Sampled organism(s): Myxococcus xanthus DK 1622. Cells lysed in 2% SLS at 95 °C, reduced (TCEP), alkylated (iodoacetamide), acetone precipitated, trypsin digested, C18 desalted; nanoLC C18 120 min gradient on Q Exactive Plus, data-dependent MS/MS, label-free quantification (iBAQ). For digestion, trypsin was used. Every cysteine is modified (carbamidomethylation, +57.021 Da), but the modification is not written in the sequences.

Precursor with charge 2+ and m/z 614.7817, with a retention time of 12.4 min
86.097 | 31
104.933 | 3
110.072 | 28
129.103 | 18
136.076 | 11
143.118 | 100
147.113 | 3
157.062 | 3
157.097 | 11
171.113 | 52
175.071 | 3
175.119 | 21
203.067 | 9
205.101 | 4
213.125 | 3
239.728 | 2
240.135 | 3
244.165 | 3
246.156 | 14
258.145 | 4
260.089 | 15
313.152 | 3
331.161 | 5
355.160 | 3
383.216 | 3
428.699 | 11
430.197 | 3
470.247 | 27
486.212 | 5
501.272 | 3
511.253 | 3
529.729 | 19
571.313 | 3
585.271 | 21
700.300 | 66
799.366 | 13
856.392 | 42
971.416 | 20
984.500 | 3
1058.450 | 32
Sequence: GLSDGVDDSHAR
Certainty: 99%
Formula: C48H77N17O21; Mass error: +0.7 ppm; Explained intensity: 92%; Organism: Myxococcus xanthus; Precursor neutral mass: 1227.549 Da
Marked peaks:
86.097 | 31 <immonium L/I>
104.933 | 3 <n/a>
110.072 | 28 <immonium H>
129.103 | 18 <internal GV-CO>
136.076 | 11 <n/a>
143.118 | 100 <a_2>
147.113 | 3 <n/a>
157.062 | 3 <n/a>
157.097 | 11 <internal GV>
171.113 | 52 <b_2>
175.071 | 3 <internal SD-CO>
175.119 | 21 <y_1>
203.067 | 9 <internal SD>
205.101 | 4 <n/a>
213.125 | 3 <n/a>
239.728 | 2 <n/a>
240.135 | 3 <b_3-H2O>
244.165 | 3 <n/a>
246.156 | 14 <y_2>
258.145 | 4 <b_3>
260.089 | 15 <internal SDG>
313.152 | 3 <n/a>
331.161 | 5 <n/a>
355.160 | 3 <b_4-H2O>
383.216 | 3 <y_3>
428.699 | 11 <y_8(2+)>
430.197 | 3 <b_5>
470.247 | 27 <y_4>
486.212 | 5 <y_9(2+)>
501.272 | 3 <n/a>
511.253 | 3 <b_6-H2O>
529.729 | 19 <y_10(2+)>
571.313 | 3 <n/a>
585.271 | 21 <y_5>
700.300 | 66 <y_6>
799.366 | 13 <y_7>
856.392 | 42 <y_8>
971.416 | 20 <y_9>
984.500 | 3 <n/a>
1058.450 | 32 <y_10>